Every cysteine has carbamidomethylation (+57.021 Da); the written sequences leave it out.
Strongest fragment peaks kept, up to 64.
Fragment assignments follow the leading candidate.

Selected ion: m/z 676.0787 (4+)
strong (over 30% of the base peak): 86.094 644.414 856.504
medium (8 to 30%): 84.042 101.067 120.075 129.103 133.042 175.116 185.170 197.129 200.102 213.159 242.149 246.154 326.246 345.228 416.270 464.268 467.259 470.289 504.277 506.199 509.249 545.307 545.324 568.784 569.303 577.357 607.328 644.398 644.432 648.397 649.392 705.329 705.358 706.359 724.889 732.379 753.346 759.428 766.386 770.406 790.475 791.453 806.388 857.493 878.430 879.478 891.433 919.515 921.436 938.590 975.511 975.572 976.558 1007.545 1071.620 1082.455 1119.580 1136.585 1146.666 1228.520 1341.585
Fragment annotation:
L/I immonium: 86.094
C(cam) immonium: 133.042
y(1): 175.116
b(2): 242.149
y(2): 246.154
y(3): 345.228
y(4): 416.270
y(5): 545.307
y(6): 705.329
y(7): 806.388
b(8): 891.433
y(8): 921.436
b(10): 1119.580
y(10): 1228.520
y(11): 1341.585
Peptide matches:
* LQTGFTENEVLQIFCDTCEAVAR	secure
Precursor mass error: +12.3 ppm
Bonds covered: 13 of 22
Source protein: AP2-associated protein kinase 1 (AAK1, Q2M2I8)
Species: Homo sapiens
Precursor neutral mass: 2700.286 Da
Order taken from the database: L1-Q2, T3-N8, E9-V10, L11-Q12, F14-C15

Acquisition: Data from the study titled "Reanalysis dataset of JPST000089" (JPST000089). This sample is of Homo sapiens origin. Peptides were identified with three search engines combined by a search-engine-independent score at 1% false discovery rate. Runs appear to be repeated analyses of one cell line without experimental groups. Digested with trypsin. Which instrument? TripleTOF 5600.